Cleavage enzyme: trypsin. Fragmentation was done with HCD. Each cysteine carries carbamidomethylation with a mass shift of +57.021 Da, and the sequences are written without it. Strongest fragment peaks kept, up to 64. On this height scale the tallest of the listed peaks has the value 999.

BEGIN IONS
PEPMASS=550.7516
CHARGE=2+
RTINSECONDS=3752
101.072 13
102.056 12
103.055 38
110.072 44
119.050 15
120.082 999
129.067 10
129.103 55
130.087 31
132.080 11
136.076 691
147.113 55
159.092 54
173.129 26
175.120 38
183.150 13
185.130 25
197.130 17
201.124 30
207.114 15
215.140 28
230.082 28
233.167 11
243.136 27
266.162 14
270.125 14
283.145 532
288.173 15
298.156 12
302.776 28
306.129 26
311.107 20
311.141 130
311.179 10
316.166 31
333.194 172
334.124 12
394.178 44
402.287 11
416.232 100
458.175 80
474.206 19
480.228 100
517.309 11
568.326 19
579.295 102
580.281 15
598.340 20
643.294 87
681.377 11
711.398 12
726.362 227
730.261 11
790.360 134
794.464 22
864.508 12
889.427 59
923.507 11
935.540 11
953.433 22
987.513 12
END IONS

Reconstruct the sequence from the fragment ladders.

Precursor m/z 550.7516 at 2+ works out to 1099.489 Da neutral mass.

y-ion ladder, read starting at the C-terminus, from H2O plus a proton (19.018):
y1 147.113: +128.095 = K
y2 333.194: +186.081 = W
y3 480.228: +147.034 = M(+15.99)
y4 643.294: +163.066 = Y
y5 790.360: +147.066 = F
y6 953.433: +163.073 = Y
Step from the final y ion to the whole peptide (MH+): 147.06 = F

Peptide match FYFYM(ox)WK; calc. mass 1099.484 Da.

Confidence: confident, 99%
Peak labels:
| m/z | ion |
|---|---|
| 120.082 | F immonium |
| 136.076 | Y immonium |
| 283.145 | a2 |
| 726.362 | y5-CH4SO |
| 333.194 | y2 |
| 790.360 | y5 |
| 311.141 | b2 |
| 579.295 | y4-CH4SO |
| 416.232 | y3-CH4SO |
| 480.228 | y3 |
| 643.294 | y4 |
| 458.175 | internal FYM(ox) |
| 889.427 | y6-CH4SO |
| 147.113 | y1 |
| 129.103 | y1-H2O |
| 159.092 | W immonium |
| 130.087 | y1-NH3 |
| 316.166 | y2-NH3 |
| 306.129 | internal M(ox)W-CO |
| 953.433 | y6 |
| 311.107 | internal YM(ox) |
| 474.206 | internal YFY |
| 334.124 | internal M(ox)W |